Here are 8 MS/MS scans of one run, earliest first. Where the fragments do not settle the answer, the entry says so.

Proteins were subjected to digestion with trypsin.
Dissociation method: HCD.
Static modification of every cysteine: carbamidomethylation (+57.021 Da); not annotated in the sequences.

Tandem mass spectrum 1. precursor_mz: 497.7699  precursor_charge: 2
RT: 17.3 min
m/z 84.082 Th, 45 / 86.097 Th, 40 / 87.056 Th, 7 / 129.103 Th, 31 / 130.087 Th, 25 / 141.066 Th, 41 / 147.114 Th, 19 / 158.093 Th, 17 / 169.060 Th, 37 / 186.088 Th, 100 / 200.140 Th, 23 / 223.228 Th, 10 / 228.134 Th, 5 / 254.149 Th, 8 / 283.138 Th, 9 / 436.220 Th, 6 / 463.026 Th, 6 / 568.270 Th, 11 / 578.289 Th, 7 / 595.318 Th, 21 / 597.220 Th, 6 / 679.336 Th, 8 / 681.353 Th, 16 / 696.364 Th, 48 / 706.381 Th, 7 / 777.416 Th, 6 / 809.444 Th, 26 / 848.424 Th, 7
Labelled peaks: -
Leading candidate: not identified

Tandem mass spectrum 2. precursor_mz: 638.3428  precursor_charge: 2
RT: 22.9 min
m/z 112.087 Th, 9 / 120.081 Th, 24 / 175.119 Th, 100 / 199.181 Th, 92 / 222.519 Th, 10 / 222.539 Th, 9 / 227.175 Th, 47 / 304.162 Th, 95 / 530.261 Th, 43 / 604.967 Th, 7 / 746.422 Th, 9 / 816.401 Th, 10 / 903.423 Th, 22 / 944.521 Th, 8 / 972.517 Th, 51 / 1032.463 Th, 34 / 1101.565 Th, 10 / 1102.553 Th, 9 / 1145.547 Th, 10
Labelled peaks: 175.119 [y1] | 304.162 [y2] | 530.261 [y4] | 227.175 [b2] | 746.422 [b6] | 972.517 [b8] | 1101.565 [b9] | 816.401 [y6-NH3] | 199.181 [a2] | 944.521 [a8] | 112.087 [immonium R-NH3] | 120.081 [immonium F]
Leading candidate: ILESFRPEER
Certainty: 90%
Alternatives: none found
Intensity explained: 83%

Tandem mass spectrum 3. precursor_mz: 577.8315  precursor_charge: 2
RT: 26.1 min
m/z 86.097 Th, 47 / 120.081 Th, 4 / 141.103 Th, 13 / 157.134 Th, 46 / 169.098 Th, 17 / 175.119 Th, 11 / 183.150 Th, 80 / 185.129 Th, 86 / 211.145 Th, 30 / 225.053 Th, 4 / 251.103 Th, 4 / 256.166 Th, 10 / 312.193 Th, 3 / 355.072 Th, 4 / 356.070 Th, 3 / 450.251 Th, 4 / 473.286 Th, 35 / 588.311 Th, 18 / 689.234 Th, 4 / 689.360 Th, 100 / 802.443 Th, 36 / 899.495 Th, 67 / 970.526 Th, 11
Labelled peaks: 175.119 [y1] | 473.286 [y4] | 588.311 [y5] | 689.360 [y6] | 802.443 [y7] | 899.495 [y8] | 450.251 [y8 2+] | 970.526 [y9] | 185.129 [b2] | 256.166 [b3] | 157.134 [a2] | 141.103 [int(AP-CO)] | 169.098 [int(AP)] | 183.150 [int(PI-CO)] | 211.145 [int(PI)] | 312.193 [int(PIT)] | 86.097 [immonium L/I]
Leading candidate: LAAPITDAQVR
Certainty: 99%
Alternatives: none found
Intensity explained: 97%

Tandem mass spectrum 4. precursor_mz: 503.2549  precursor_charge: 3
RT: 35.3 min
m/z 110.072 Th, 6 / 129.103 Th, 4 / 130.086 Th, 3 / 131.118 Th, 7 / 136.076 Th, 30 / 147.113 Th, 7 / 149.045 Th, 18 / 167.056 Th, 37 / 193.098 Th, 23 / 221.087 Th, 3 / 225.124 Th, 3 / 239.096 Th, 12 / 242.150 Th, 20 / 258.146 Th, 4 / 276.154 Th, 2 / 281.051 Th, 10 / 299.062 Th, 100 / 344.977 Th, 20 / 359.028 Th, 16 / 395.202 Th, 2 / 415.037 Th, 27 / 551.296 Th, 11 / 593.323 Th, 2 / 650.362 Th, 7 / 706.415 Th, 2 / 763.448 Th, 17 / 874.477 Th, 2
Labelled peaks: -
Leading candidate: unknown

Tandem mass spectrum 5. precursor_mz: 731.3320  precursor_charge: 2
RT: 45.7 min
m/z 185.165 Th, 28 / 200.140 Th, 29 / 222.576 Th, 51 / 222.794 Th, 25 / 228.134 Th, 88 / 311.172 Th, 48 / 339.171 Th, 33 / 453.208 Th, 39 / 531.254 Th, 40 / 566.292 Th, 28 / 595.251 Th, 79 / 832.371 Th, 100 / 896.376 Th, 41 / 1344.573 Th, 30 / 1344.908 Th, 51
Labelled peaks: 595.251 [y5] | 896.376 [y8] | 453.208 [b4] | 566.292 [b5] | 531.254 [y5-CH4SO] | 311.172 [a3]
Leading candidate: [Gln->pyro-Glu]-QNLNIDSVSEM[Oxidation]RG
Certainty: 90%
Alternatives: none found
Intensity explained: 39%

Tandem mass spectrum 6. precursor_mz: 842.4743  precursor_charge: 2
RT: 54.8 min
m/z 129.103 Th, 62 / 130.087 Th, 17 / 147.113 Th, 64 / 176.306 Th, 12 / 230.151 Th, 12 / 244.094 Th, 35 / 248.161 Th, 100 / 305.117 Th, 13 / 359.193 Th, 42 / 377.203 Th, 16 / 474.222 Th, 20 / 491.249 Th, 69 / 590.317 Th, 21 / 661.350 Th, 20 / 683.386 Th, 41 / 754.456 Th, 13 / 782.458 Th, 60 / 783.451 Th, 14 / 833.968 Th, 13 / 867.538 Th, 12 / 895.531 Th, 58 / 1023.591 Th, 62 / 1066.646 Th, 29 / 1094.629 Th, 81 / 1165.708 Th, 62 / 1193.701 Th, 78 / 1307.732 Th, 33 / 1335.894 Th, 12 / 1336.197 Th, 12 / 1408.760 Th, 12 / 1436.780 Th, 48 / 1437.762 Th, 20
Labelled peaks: 147.113 [y1] | 248.161 [y2] | 377.203 [y3] | 491.249 [y4] | 590.317 [y5] | 661.350 [y6] | 683.386 [b6] | 782.458 [b7] | 895.531 [b8] | 1023.591 [b9] | 1094.629 [b10] | 1193.701 [b11] | 1307.732 [b12] | 1436.780 [b13] | 129.103 [y1-H2O] | 130.087 [y1-NH3] | 230.151 [y2-H2O] | 359.193 [y3-H2O] | 474.222 [y4-NH3] | 754.456 [a7] | 867.538 [a8] | 1165.708 [a11] | 833.968 [parent-NH3 2+] | 244.094 [int(NE)]
Leading candidate: RGLLNEVLQAVNETK
Certainty: 99%
Alternatives: none found
Intensity explained: 89%

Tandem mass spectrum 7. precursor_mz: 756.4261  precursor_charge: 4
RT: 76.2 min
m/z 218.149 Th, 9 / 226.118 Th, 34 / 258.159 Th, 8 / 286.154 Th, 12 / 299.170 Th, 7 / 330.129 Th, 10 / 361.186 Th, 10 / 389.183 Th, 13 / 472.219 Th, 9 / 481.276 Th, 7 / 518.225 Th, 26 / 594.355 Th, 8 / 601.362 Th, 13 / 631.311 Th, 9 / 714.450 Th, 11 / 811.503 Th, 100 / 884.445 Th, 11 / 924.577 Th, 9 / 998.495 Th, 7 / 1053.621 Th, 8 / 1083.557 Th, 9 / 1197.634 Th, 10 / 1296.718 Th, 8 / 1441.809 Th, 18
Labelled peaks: 218.149 [y2] | 601.362 [y7] | 714.450 [y8] | 811.503 [y9] | 924.577 [y10] | 1053.621 [y11] | 1441.809 [y15] | 299.170 [b3] | 884.445 [b8] | 1197.634 [b11] | 1296.718 [b12] | 226.118 [int(PGA)] | 258.159 [int(VW-CO)] | 286.154 [int(VW)] | 389.183 [int(PGAY)] | 481.276 [int(PLAAGA)] | 518.225 [int(PGAYE)]
Leading candidate: IGQVKDENITVVWVPGAYELPLAAGALAK
Certainty: 90%
Alternatives: none found
Intensity explained: 83%

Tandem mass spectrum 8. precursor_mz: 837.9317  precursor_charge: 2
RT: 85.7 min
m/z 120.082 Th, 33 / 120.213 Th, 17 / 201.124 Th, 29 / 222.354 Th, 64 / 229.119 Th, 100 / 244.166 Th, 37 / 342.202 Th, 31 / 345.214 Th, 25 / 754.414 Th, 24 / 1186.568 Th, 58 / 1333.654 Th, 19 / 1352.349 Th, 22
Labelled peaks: 244.166 [y2] | 345.214 [y3] | 754.414 [y6] | 1333.654 [y11] | 229.119 [b2] | 342.202 [b3] | 201.124 [a2] | 120.082 [immonium F]
Leading candidate: IDLFSDMVYVFTPK
Certainty: 90%
Alternatives: none found
Intensity explained: 65%